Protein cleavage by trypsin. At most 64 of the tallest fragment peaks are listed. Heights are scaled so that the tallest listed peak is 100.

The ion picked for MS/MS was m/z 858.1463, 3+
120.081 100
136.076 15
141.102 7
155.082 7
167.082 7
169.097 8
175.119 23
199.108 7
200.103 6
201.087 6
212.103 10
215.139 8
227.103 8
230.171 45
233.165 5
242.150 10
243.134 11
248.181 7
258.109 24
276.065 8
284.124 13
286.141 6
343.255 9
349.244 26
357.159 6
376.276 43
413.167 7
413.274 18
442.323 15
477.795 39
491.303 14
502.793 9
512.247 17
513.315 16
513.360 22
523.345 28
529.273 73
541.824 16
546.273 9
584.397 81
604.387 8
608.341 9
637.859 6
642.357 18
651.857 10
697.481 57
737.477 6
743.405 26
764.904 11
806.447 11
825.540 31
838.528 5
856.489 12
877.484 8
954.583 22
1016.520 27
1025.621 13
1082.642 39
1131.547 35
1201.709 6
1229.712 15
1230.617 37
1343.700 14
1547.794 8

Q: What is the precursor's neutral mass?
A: A neutral mass of 2571.417 Da follows from (m/z − 1.00728) × 3.

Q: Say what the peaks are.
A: 120.081: immonium F | 141.102: int PA-CO | 169.097: int PA | 175.119: y(1)+ | 201.087: int EA | 215.139: int LT | 230.171: tag ion | 242.150: int LQ | 258.109: int QE | 276.065: int DC[Carbamidomethyl] | 343.255: b(1)+ | 442.323: b(2)+ | 512.247: y(5)-NH3+ | 513.360: b(3)+ | 529.273: y(5)+ | 584.397: b(4)+ | 642.357: y(6)+ | 697.481: b(5)+ | 743.405: y(7)+ | 825.540: b(6)+ | 856.489: y(8)+ | 954.583: b(7)+ | 1016.520: y(9)+ | 1025.621: b(8)+ | 1082.642: b(9)+ | 1131.547: y(10)+ | 1201.709: a(10)+ | 1229.712: b(10)+ | 1230.617: y(11)+ | 1343.700: y(12)+ | 1547.794: y(14)+

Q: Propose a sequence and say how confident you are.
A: [TMT6plex]-LVAALQEAGFIVDC[Carbamidomethyl]LTLPAGER (highly likely)

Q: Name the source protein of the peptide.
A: 3-dehydroquinate synthase (aroB, Q5N3D4, Synechococcus sp.), residues 57 to 78.

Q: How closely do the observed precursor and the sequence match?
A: The m/z should be 858.1384 in theory, so the error is +9.2 ppm.

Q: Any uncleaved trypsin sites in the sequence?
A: The peptide contains none.